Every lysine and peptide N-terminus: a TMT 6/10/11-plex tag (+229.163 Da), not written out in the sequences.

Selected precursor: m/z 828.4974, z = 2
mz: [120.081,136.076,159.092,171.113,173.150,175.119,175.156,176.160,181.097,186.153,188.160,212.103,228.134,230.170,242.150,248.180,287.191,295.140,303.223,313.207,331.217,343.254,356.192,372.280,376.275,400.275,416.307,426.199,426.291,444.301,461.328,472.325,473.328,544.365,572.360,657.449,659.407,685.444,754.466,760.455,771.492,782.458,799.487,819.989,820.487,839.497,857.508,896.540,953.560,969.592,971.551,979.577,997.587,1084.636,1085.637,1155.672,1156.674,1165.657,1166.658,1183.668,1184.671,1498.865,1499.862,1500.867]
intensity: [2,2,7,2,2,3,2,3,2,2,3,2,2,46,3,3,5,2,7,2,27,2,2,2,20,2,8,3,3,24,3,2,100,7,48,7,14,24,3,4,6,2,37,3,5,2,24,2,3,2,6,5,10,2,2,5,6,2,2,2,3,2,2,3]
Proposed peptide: TIQLNPTWPK
Conf.: almost certain, 99%
Chemical formula: C72[13C]8H128N16[15N]2O19; Monoisotopic mass: 1654.9812 Da; Share of listed intensity explained: 89%; Bonds covered: 9 of 9; Protein match: Stress-induced-phosphoprotein 1 (Stip1, Q9VPN5); Location: 64-73; Observed mass: 1654.980 Da; Order not fixed by the main ion series: none
Annotated peaks: immonium W at 159.092, internal NP at 212.103, internal LN at 228.134, intact tag at 230.170, internal IQ at 242.150, a1+ at 303.223, b1+ at 331.217, internal QLN at 356.192, y1+ at 376.275, a2+ at 416.307, b2-H2O+ at 426.291, b2+ at 444.301, y2+ at 473.328, a3+ at 544.365, b3+ at 572.360, a4+ at 657.449, y3+ at 659.407, b4+ at 685.444, y4+ at 760.455, a5+ at 771.492, b5-NH3+ at 782.458, b5+ at 799.487, precursor-NH3++ at 819.989, precursor-NH3++ isotope at 820.487, y5-H2O+ at 839.497, y5+ at 857.508, b6+ at 896.540, a7+ at 969.592, y6+ at 971.551, b7-H2O+ at 979.577, b7+ at 997.587, y7+ at 1084.636, y7+ isotope at 1085.637, a8+ at 1155.672, a8+ isotope at 1156.674, b8-H2O+ at 1165.657, b8-H2O+ isotope at 1166.658, b8+ at 1183.668, b8+ isotope at 1184.671

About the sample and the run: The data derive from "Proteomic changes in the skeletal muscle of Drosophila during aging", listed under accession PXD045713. The sample is from Drosophila melanogaster. Sample details: run type: fraction series; strain: w1118; material: thorax (skeletal muscle), male; mixed conditions: age 1 week and 8 weeks; fraction: 10. Proteins were digested with trypsin. Fragmentation: HCD; instrument: Orbitrap Fusion.